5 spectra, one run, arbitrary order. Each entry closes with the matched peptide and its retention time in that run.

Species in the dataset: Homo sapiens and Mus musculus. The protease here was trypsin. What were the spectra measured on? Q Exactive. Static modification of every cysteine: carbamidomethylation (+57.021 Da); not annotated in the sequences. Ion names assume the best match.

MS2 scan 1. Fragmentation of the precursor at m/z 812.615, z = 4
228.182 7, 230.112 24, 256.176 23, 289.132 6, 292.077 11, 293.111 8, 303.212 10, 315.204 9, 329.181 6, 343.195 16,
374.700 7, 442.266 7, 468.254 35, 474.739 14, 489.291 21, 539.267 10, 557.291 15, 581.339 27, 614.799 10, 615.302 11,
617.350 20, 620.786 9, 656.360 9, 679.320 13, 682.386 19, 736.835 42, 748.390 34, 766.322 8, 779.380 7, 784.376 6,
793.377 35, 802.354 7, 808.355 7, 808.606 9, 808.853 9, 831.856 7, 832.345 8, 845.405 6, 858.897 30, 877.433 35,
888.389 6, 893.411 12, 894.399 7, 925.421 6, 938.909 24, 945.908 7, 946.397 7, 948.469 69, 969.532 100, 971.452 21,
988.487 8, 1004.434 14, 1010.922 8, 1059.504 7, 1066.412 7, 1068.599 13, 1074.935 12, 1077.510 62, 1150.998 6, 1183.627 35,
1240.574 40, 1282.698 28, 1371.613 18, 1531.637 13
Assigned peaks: [(948.469, "y7"), (1077.510, "y8"), (736.835, "b12(2+)"), (1240.574, "y9"), (877.433, "y6"), (793.377, "b13(2+)"), (468.254, "b4"), (748.390, "y5"), (858.897, "b14(2+)"), (581.339, "b5"), (938.909, "b15(2+)"), (256.176, "b2"), (971.452, "b8"), (489.291, "y3"), (617.350, "y4"), (682.386, "b6"), (1371.613, "y10"), (1004.434, "b16(2+)"), (474.739, "y7(2+)"), (679.320, "b11(2+)"), (1531.637, "y11"), (1074.935, "y16(2+)"), (292.077, "internal-MC"), (615.302, "b10(2+) 13C"), (614.799, "b10(2+)"), (303.212, "y2"), (808.606, "precursor-NH3(4+) 13C"), (620.786, "y9(2+)"), (808.853, "precursor-NH3(4+) 13C2"), (293.111, "internal-YE"), (766.322, "y11(2+)"), (374.700, "y5(2+)"), (808.355, "precursor-NH3(4+)"), (1059.504, "y8-H2O"), (228.182, "a2"), (831.856, "y12(2+)"), (945.908, "y14(2+)"), (289.132, "internal-CK"), (784.376, "b13-H2O(2+)"), (888.389, "y13(2+)")]
Sequences that fit: {"RVPDITECKEEDIMCMYEAEMQWKR": "secure, 99%"}
Probably mixed in: TGAIVDVPVGEELLGR (2+), giving b3 230.112, b4 343.195, b5 442.266, b6 557.291, b7 656.360, y9 969.532, y10 1068.599, y11 1183.627, y12 1282.698
Retention time: 130.7 min

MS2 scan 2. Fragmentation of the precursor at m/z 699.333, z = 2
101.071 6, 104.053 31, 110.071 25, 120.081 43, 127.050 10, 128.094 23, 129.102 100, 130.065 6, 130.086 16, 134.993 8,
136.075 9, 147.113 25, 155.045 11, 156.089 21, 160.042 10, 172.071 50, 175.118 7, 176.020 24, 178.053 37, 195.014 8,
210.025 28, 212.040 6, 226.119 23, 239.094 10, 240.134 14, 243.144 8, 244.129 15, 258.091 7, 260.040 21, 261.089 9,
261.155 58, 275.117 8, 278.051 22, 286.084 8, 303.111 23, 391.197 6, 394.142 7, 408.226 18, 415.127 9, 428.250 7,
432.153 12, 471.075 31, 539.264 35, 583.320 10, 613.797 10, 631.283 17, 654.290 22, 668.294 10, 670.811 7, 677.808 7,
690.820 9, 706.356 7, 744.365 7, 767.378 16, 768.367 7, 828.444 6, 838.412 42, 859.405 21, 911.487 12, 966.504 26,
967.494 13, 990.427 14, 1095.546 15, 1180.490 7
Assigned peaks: [(129.102, "y1-H2O"), (261.155, "y2"), (172.071, "b2"), (120.081, "Imm-F"), (838.412, "y7"), (539.264, "y4"), (104.053, "Imm-M"), (966.504, "y8"), (147.113, "y1"), (303.111, "b3"), (654.290, "y5"), (859.405, "b8"), (408.226, "y3"), (631.283, "b6"), (767.378, "y6"), (130.086, "y1-NH3"), (244.129, "y2-NH3"), (1095.546, "y9"), (990.427, "b9"), (432.153, "b4"), (155.045, "b2-NH3"), (613.797, "y10(2+)"), (415.127, "b4-NH3"), (261.089, "internal-ME"), (690.820, "precursor-NH3(2+)"), (286.084, "b3-NH3"), (243.144, "y2-H2O"), (275.117, "a3"), (394.142, "internal-DMF"), (744.365, "b7"), (428.250, "internal-KAID"), (670.811, "y11(2+)"), (391.197, "y3-NH3")]
Sequences that fit: {"GNMEKAIDMFNK": "secure, 99%"}
Retention time: 93.7 min

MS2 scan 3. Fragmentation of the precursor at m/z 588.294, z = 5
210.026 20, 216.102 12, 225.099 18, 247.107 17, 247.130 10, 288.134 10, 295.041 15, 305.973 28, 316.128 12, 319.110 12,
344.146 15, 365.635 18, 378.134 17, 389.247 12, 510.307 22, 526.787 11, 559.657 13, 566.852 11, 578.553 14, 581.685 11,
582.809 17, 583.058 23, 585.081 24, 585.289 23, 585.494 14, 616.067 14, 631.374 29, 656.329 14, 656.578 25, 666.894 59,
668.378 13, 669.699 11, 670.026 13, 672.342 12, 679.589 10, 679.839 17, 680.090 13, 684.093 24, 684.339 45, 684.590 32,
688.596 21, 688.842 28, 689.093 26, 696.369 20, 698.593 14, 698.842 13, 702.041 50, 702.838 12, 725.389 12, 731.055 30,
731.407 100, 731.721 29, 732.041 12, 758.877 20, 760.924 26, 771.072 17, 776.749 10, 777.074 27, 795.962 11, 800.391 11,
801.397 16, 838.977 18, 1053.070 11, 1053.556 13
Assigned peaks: [(731.407, "y12(2+)"), (666.894, "y11(2+)"), (702.041, "y18(3+)"), (731.055, "y19(3+)"), (631.374, "y10(2+)"), (510.307, "y8(2+)"), (838.977, "y14(2+)"), (559.657, "y14(3+)"), (389.247, "y6(2+)"), (316.128, "b2"), (669.699, "y17(3+)"), (566.852, "y9(2+)"), (776.749, "y20(3+)"), (288.134, "a2")]
Sequences that fit: {"WEYMHSPSENSKEAEILEVLRHPR": "secure, 99%"}
Retention time: 125.8 min

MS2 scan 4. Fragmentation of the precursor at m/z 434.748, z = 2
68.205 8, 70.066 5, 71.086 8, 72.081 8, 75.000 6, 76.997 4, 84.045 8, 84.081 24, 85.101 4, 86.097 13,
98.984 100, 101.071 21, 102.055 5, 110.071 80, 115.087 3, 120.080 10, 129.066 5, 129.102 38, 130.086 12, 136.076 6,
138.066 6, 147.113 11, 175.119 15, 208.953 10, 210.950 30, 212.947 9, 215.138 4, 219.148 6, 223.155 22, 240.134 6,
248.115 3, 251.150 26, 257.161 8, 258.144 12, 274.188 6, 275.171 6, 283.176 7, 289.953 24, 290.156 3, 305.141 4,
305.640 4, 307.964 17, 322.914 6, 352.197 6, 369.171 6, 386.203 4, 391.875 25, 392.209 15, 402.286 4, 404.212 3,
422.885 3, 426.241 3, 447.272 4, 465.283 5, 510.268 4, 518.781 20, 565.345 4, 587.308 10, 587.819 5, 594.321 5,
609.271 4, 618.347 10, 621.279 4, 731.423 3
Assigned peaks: [(110.071, "Imm-H"), (129.102, "y1-H2O"), (251.150, "b2"), (84.081, "Imm-K-NH3"), (223.155, "a2"), (101.071, "Imm-Q"), (86.097, "Imm-L/I"), (258.144, "y2-NH3"), (130.086, "y1-NH3"), (147.113, "y1"), (618.347, "y5"), (84.045, "Imm-E-H2O"), (257.161, "y2-H2O"), (275.171, "y2"), (352.197, "b3"), (465.283, "b4"), (102.055, "Imm-E"), (594.321, "b5"), (386.203, "y3-H2O"), (447.272, "b4-H2O"), (731.423, "y6"), (404.212, "y3"), (426.241, "precursor-NH3(2+)")]
Sequences that fit: {"HLTIEQK": "secure, 99%"}
Retention time: 26.4 min

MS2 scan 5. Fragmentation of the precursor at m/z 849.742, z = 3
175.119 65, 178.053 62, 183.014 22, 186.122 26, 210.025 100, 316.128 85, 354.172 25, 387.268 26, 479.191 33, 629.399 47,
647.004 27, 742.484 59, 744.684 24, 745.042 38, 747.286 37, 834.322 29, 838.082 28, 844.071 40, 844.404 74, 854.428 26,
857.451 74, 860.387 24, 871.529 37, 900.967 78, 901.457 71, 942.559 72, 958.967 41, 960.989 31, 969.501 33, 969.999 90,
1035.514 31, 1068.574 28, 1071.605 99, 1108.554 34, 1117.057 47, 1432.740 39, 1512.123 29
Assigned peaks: [(1071.605, "y9"), (316.128, "b2"), (900.967, "y16(2+)"), (844.404, "precursor-NH3(3+) 13C"), (857.451, "y15(2+)"), (942.559, "y8"), (175.119, "y1"), (742.484, "y6"), (629.399, "y5"), (844.071, "precursor-NH3(3+)"), (747.286, "b5"), (871.529, "y7"), (969.501, "y17(2+)"), (479.191, "b3"), (960.989, "y17-NH3(2+)"), (834.322, "b6"), (387.268, "y3")]
Sequences that fit: {"WEYMHSPSENSKEAEILEVLR": "secure, 99%"}
Retention time: 127.7 min